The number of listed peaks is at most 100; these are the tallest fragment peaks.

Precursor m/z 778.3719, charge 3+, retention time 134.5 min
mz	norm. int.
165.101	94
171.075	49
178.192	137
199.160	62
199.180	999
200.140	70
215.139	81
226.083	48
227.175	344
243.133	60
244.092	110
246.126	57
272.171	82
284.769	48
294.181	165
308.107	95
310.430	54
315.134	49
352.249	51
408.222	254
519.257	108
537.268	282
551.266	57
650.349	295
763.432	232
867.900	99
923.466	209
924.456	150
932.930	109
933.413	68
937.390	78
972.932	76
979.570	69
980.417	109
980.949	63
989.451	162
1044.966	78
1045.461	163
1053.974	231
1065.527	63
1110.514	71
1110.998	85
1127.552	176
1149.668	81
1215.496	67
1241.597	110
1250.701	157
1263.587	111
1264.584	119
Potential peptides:
1. LLENEETQINGFC(+57.02)IIENFK, carrying a sodium ion in place of a proton (+21.982 Da) at an undetermined site	high
Source protein: Retinaldehyde-binding protein 1 (RLBP1, P12271) | Residues: 187-205 | Precursor neutral mass: 2332.094 Da
What each peak is: 199.180 (a2); 215.139 (int(LE-CO)); 226.083 (int(EN-H2O)); 227.175 (b2); 243.133 (int(LE)); 244.092 (int(EN)); 294.181 (y2); 308.107 (int(FC(+57.02))); 408.222 (y3); 519.257 (y4-H2O); 537.268 (y4); 650.349 (y5); 763.432 (y6); 867.900 (y14(2+)); 923.466 (y7); 989.451 (y16(2+)); 1044.966 (y17-H2O(2+)); 1045.461 (y17-NH3(2+)); 1053.974 (y17(2+)); 1110.514 (y18(2+)); 1127.552 (y9); 1241.597 (y10); 1263.587 (b11); 1264.584 (b11 M+1)

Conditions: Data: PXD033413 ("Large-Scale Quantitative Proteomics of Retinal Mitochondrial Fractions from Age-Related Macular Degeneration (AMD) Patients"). Taxon: Homo sapiens. Recorded for this sample: material: retinal pigment epithelium, organelle-enriched fraction; clinical group: no AMD (Minnesota Grading System stage 1). The protein sample was treated with trypsin for digestion. Instrument for these spectra: Orbitrap Fusion Lumos.